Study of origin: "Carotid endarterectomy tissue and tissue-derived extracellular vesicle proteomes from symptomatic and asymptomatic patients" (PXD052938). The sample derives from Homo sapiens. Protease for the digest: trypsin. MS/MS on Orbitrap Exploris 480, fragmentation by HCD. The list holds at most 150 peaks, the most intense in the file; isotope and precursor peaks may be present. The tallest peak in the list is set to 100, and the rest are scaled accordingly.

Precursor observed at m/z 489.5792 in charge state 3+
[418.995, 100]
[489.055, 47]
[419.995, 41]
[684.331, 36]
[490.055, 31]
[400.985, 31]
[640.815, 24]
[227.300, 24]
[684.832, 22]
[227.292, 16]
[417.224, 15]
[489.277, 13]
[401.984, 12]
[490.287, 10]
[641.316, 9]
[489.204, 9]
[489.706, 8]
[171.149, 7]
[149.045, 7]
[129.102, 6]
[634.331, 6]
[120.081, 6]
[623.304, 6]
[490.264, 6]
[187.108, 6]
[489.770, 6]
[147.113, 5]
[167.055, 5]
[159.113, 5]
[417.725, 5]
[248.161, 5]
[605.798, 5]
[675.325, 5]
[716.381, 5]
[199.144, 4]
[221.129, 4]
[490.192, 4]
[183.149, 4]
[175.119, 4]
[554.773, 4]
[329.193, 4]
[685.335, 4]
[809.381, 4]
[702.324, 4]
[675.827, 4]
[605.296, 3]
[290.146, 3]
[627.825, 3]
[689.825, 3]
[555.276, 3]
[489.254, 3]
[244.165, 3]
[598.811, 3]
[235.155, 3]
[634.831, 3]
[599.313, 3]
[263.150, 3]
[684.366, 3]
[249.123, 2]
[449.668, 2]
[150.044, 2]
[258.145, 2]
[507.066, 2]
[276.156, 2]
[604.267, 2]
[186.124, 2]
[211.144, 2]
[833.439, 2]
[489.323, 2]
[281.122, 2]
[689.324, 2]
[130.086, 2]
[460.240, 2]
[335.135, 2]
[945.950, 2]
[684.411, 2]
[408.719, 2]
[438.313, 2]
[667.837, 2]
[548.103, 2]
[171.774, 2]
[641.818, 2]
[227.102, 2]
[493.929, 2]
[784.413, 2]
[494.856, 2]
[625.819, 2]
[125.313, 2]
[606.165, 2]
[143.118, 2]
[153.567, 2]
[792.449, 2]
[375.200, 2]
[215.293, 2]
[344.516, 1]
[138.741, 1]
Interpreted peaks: 175.119 = y1 +R | 290.146 = y2 +D | 408.719 = y6^2+ | 554.773 = y8^2+ +YE | 605.296 = y9^2+ +T | 640.815 = y10^2+ +A | 684.331 = y11^2+ +S | 187.108 = b2 +VS | 258.145 = b3 +A | 675.325 = y11-18^2+ | 159.113 = a2 | 555.276 = y8^2+ isotope | 605.798 = y9^2+ isotope | 641.316 = y10^2+ isotope | 641.818 = y10^2+ 2nd isotope | 675.827 = y11-18^2+ isotope | 684.832 = y11^2+ isotope | 685.335 = y11^2+ 2nd isotope
Rank 1: VSATYELQREDR
Confidence: almost certain
Mods: none; Monoisotopic mass: 1465.7161 Da; Precursor error: -0.2 ppm; Explained intensity: 20%; Bond coverage: 7 of 11; Protein: Apolipoprotein B-100 (APOB, P04114); Position in protein: 1016-1027; Peptide ends: one end was not made by the enzyme; Residues the ladder does not order: Y5-E6, L7-E10